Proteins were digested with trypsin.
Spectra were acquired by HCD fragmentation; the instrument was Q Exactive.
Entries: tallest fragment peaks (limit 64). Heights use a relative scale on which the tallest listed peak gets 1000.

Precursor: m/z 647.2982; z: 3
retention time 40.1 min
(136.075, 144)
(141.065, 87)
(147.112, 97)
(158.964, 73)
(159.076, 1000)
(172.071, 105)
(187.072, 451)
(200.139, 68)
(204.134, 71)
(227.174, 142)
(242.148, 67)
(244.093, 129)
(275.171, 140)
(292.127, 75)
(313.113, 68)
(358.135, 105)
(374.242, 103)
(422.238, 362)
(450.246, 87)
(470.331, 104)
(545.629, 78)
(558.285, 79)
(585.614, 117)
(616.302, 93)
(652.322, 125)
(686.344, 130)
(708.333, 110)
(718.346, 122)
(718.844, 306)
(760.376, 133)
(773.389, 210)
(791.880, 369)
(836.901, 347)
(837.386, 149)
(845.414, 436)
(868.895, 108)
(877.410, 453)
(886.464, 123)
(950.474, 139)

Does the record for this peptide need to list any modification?
Yes. Modification list: oxidation on M14.

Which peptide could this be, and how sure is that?
DAGNFDQNKLEEEM[Oxidation]RK, secure

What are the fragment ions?
147.112: y1, 159.076: a2, 172.071: int GN, 187.072: b2, 244.093: b3, 358.135: b4, 450.246: y3, 652.322: y10-NH3 2+, 686.344: y11-CH4SO 2+, 708.333: y5, 718.346: y11 2+, 791.880: y12 2+, 837.386: y6, 845.414: y14-CH4SO 2+, 868.895: y14-NH3 2+, 877.410: y14 2+, 886.464: y7-CH4SO

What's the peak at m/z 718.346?
The ion observed at m/z 718.346 is y11 2+. It represents the last 11 residues (DQNKLEEEMRK), charge 2+.

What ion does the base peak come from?
Ion: a2. m/z: 159.076. Corresponds to the first 2 residues (DA), charge 1+, minus CO.

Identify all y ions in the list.
y1, y3, y5, y6, y11, y12 and y14.

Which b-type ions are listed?
b2, b3 and b4.